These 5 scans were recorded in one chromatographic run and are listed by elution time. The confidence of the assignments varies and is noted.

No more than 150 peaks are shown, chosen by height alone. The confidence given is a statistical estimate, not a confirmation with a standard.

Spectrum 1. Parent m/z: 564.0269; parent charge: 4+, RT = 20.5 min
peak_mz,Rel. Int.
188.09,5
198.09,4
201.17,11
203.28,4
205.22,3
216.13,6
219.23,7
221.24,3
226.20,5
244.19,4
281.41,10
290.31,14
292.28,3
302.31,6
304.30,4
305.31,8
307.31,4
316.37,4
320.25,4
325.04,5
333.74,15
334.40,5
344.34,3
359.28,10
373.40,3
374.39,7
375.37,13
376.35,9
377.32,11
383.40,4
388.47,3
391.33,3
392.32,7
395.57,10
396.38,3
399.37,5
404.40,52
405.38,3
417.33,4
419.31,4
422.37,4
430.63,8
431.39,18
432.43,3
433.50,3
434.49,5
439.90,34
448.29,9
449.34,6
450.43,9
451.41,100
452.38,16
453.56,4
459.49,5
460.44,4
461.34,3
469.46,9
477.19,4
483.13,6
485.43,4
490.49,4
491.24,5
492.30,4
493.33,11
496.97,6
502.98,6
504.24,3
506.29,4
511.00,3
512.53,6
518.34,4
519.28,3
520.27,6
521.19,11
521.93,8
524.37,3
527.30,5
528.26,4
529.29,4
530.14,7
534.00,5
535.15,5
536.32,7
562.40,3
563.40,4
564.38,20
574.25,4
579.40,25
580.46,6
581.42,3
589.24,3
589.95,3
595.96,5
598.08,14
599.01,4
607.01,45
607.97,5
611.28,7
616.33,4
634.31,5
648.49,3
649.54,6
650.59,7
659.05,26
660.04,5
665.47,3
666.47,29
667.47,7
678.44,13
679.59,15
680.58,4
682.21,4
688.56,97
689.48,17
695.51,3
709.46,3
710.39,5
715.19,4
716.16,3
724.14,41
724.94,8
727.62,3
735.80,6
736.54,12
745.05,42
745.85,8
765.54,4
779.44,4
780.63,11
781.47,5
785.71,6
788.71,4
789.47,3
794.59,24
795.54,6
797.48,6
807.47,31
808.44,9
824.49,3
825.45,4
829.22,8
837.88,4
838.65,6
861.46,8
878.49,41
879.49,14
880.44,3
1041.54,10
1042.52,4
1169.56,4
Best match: (+304.21)-SGDNEAYQM(+15.99)GDVSQK(+304.21) [confident]
Mods: an iTRAQ 8-plex tag on the N-terminus, oxidation on M9 and an iTRAQ 8-plex tag on K15
Formula: C79[13C]14H149N25[15N]2O35S
Bonds covered: 11 of 14
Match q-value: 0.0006
Annotation: 451.41 = y1, 579.40 = y2, 290.31 = y2²⁺, 666.47 = y3, 333.74 = y3²⁺, 765.54 = y4, 469.46 = y6²⁺, 607.01 = y8²⁺, 688.56 = y9²⁺, 724.14 = y10²⁺, 392.32 = b1, 678.44 = b4, 807.47 = b5, 404.40 = b5²⁺, 878.49 = b6, 439.90 = b6²⁺, 1041.54 = b7, 521.19 = b7²⁺, 1169.56 = b8, 659.05 = b9²⁺, 745.05 = b11²⁺, 794.59 = b12²⁺, 648.49 = y3-H2O, 598.08 = y8-H2O²⁺, 679.59 = y9-H2O²⁺, 431.39 = b2-H2O, 432.43 = b2-H2O 13C, 452.38 = y1 13C, 580.46 = y2 13C, 667.47 = y3 13C, 808.44 = b5 13C, 879.49 = b6 13C, 1042.52 = b7 13C

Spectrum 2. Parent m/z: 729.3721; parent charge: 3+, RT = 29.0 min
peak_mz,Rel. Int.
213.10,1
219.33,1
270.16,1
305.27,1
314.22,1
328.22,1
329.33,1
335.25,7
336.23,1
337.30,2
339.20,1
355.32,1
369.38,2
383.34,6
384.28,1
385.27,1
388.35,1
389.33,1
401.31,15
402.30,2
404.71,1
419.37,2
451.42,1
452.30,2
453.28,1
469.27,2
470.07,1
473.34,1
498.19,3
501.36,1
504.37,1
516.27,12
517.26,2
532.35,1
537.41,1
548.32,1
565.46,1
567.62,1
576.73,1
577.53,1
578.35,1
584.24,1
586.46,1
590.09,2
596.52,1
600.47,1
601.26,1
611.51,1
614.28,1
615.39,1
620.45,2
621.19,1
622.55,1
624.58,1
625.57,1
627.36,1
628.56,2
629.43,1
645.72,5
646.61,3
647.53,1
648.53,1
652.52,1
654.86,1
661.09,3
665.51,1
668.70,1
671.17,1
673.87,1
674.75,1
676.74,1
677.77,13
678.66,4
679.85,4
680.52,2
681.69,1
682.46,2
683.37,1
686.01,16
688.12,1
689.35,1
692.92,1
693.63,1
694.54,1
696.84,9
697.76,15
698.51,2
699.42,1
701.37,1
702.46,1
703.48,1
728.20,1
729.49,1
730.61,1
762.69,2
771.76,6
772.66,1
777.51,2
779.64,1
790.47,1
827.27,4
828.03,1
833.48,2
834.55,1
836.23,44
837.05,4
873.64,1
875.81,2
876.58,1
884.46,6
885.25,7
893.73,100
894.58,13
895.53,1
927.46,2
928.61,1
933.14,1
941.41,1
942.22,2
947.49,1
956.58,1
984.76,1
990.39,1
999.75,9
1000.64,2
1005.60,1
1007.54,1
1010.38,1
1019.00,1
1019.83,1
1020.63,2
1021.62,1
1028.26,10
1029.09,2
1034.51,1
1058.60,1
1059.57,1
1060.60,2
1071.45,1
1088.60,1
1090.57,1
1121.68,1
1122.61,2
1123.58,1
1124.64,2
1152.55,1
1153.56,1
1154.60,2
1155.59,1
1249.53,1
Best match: (+304.21)-K(+304.21)AEGGTSNTSEDPDGI [confident]
Mods: an iTRAQ 8-plex tag on the N-terminus and an iTRAQ 8-plex tag on K1
Formula: C76[13C]14H148N24[15N]2O36
Bonds covered: 8 of 15
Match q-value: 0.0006
Annotation: 401.31 = y4, 516.27 = y5, 620.45 = b7²⁺, 677.77 = b8²⁺, 771.76 = b10²⁺, 836.23 = b11²⁺, 893.73 = b12²⁺, 942.22 = b13²⁺, 999.75 = b14²⁺, 1028.26 = b15²⁺, 383.34 = y4-H2O, 384.28 = y4-H2O 13C, 402.30 = y4 13C, 517.26 = y5 13C

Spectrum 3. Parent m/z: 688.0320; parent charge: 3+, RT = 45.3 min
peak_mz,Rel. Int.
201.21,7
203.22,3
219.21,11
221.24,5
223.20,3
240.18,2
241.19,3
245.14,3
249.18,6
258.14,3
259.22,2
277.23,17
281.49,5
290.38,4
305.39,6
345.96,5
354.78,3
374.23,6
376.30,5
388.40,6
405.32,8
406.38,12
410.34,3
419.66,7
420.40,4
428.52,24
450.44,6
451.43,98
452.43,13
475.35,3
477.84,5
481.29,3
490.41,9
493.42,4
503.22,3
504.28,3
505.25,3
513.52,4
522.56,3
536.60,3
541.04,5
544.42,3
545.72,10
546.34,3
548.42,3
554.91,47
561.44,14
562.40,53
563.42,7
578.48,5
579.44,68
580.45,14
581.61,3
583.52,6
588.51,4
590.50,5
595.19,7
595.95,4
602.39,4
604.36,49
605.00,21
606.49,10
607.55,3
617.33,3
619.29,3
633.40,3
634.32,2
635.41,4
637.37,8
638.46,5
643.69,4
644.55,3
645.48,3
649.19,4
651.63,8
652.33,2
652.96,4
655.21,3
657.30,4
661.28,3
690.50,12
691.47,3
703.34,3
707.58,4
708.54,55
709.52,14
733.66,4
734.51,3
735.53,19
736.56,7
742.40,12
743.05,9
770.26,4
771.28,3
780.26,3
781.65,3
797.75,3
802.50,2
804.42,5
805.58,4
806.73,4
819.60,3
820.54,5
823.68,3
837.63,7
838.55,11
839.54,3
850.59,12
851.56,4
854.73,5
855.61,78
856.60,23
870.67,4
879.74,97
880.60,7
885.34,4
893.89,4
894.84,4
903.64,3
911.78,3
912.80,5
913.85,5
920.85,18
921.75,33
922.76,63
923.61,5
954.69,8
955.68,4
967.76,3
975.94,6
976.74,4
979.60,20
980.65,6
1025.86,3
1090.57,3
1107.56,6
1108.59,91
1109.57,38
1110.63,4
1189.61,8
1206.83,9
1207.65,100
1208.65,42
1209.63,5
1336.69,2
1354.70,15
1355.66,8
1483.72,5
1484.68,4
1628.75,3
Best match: (+304.21)-TSLEDEEVFEQK(+304.21) [confident]
Mods: an iTRAQ 8-plex tag on the N-terminus and an iTRAQ 8-plex tag on K12
Formula: C76[13C]14H144N20[15N]2O32
Bonds covered: 11 of 11
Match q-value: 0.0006
Annotation: 451.43 = y1, 579.44 = y2, 708.54 = y3, 855.61 = y4, 428.52 = y4²⁺, 954.69 = y5, 406.38 = b1, 493.42 = b2, 606.49 = b3, 735.53 = b4, 850.59 = b5, 979.60 = b6, 490.41 = b6²⁺, 1108.59 = b7, 554.91 = b7²⁺, 1207.65 = b8, 604.36 = b8²⁺, 1354.70 = b9, 1483.72 = b10, 742.40 = b10²⁺, 561.44 = y2-H2O, 562.40 = y2-NH3, 690.50 = y3-H2O, 838.55 = y4-NH3, 475.35 = b2-H2O, 588.51 = b3-H2O, 578.48 = a3, 452.43 = y1 13C, 563.42 = y2-NH3 13C, 580.45 = y2 13C, 607.55 = b3 13C, 709.52 = y3 13C, 736.56 = b4 13C, 839.54 = y4-NH3 13C, 851.56 = b5 13C, 856.60 = y4 13C, 955.68 = y5 13C, 980.65 = b6 13C, 1109.57 = b7 13C, 1208.65 = b8 13C, 1355.66 = b9 13C, 1484.68 = b10 13C

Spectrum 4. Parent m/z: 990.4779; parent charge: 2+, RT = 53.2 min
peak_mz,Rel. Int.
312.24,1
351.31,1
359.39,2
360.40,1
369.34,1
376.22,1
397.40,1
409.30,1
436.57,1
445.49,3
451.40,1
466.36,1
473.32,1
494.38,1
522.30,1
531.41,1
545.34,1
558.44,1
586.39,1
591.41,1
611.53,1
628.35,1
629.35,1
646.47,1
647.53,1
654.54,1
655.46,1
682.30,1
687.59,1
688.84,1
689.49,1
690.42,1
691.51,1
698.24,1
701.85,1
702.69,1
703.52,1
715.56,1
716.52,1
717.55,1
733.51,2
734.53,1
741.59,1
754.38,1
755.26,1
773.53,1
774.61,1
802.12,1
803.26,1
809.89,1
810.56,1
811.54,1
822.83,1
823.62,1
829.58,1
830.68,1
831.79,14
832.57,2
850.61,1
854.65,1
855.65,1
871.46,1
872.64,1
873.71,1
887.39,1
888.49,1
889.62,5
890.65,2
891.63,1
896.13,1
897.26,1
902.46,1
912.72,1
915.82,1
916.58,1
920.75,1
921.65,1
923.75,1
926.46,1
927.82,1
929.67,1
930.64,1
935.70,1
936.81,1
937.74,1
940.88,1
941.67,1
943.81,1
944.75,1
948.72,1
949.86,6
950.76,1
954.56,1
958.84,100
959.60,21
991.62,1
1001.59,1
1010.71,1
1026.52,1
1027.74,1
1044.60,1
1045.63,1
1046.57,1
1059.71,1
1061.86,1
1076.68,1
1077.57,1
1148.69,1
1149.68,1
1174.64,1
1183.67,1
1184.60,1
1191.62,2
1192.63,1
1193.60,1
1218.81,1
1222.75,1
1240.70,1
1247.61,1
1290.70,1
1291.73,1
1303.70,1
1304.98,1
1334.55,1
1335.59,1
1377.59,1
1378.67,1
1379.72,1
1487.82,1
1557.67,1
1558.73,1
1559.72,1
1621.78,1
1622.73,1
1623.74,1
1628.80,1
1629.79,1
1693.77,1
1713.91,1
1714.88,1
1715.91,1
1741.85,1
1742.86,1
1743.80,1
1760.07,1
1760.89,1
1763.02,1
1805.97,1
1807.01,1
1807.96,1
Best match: (+42.01)-M(+15.99)EGPLSVFGDRSTGEAIR [tentative]
Annotation: 889.62 = y8, 831.79 = y16²⁺, 445.49 = a4, 890.65 = y8 13C

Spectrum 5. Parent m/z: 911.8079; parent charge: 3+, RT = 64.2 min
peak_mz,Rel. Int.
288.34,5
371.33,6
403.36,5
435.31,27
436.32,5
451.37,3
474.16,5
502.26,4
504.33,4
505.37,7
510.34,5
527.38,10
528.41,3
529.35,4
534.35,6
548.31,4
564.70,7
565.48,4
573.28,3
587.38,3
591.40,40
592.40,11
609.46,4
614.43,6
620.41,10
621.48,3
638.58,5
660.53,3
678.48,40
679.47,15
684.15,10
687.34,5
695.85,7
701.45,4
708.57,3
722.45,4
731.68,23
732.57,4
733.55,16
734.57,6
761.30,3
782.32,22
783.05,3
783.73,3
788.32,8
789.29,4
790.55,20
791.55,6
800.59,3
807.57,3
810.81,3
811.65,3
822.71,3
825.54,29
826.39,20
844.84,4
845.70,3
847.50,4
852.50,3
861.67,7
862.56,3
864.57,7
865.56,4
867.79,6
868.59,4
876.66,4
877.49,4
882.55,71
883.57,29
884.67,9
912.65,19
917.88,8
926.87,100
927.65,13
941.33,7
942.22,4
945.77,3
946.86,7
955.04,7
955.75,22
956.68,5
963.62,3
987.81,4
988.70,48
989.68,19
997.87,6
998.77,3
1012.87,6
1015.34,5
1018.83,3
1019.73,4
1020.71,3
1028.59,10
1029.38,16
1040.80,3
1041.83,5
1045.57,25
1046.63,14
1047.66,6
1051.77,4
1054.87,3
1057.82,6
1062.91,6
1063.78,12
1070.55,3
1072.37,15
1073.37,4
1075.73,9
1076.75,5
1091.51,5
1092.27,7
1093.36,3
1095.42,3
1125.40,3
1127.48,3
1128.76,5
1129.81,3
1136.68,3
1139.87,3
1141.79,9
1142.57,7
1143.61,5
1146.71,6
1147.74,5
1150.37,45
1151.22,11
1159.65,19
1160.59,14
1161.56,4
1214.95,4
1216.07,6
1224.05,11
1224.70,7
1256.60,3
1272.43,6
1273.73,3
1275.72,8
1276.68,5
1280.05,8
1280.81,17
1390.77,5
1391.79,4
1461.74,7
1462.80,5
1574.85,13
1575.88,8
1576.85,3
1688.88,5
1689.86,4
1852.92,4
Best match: (+304.21)-TVDIGVVSAEDALNYGFSGVM(+15.99)LR [confident]
Mods: an iTRAQ 8-plex tag on the N-terminus and oxidation on M21
Formula: C113[13C]7H193N30[15N]O39S
Bonds covered: 19 of 22
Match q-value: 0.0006
Annotation: 288.34 = y2, 435.31 = y3, 534.35 = y4, 591.40 = y5, 678.48 = y6, 825.54 = y7, 882.55 = y8, 1045.57 = y9, 1159.65 = y10, 505.37 = b2, 620.41 = b3, 733.55 = b4, 790.55 = b5, 988.70 = b7, 1075.73 = b8, 1146.71 = b9, 1275.72 = b10, 1390.77 = b11, 731.68 = b12²⁺, 1574.85 = b13, 926.87 = b15²⁺, 1072.37 = b18²⁺, 1150.37 = b20²⁺, 1224.05 = b21²⁺, 1128.76 = b9-H2O, 1028.59 = b17²⁺ or y9-NH3, 436.32 = y3 13C, 621.48 = b3 13C, 679.47 = y6 13C, 734.57 = b4 13C, 791.55 = b5 13C, 883.57 = y8 13C, 989.68 = b7 13C, 1046.63 = y9 13C, 1076.75 = b8 13C, 1129.81 = b9-H2O 13C, 1147.74 = b9 13C, 1160.59 = y10 13C, 1276.68 = b10 13C, 1391.79 = b11 13C, 1575.88 = b13 13C

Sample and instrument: organism=Rattus rattus. Recorded for this sample: material: INS-1E insulinoma cells; strain: INS-1E. The digesting enzyme was trypsin. Instrument: LTQ Orbitrap Velos; fragmentation: CID. Expect fragment mass errors of up to 0.5 m/z.